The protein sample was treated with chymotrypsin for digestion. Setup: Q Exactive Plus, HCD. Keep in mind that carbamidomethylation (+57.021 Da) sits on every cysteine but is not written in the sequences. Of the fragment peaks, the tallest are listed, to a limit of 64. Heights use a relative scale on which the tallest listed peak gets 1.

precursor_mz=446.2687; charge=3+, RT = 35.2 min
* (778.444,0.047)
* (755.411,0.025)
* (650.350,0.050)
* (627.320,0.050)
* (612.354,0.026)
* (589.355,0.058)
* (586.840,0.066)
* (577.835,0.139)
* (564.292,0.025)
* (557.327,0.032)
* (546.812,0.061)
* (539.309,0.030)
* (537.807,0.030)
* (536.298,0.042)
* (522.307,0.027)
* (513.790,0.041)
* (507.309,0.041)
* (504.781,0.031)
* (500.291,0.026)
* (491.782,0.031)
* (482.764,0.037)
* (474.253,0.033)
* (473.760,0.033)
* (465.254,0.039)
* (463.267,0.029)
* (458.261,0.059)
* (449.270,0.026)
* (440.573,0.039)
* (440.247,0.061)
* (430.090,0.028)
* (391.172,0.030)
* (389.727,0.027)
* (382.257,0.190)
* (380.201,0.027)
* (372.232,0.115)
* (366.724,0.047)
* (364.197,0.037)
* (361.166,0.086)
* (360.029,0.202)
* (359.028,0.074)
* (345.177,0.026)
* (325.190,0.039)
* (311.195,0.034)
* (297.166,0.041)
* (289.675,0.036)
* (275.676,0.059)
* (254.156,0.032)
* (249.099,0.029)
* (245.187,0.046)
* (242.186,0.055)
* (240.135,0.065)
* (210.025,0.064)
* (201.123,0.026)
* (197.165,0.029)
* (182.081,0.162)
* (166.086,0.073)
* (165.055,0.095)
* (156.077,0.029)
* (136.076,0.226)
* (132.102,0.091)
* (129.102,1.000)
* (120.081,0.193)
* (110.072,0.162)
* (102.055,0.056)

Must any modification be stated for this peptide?
No modification to report.

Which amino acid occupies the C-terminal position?
Leucine or isoleucine, i.e. L/I.

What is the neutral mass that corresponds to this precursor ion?
The value is 1335.784 Da, the product of (m/z − 1.00728) and 3.

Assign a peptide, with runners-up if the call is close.
LKQHAAVSEKLL
Conf.: 99%

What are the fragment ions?
110.072: immonium H
132.102: y1
546.812: b10++
589.355: y5
102.055: immonium E
242.186: b2
245.187: y2
507.309: b4
325.190: b6++
482.764: b9++
289.675: b5++
473.760: b9-H2O++
474.253: b9-NH3++
254.156: b4++
539.309: y10-H2O++
537.807: b10-H2O++
612.354: y11++

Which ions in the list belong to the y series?
y1, y2, y5 and y11.

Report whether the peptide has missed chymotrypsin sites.
The number of missed sites is 2: after L1 and L11.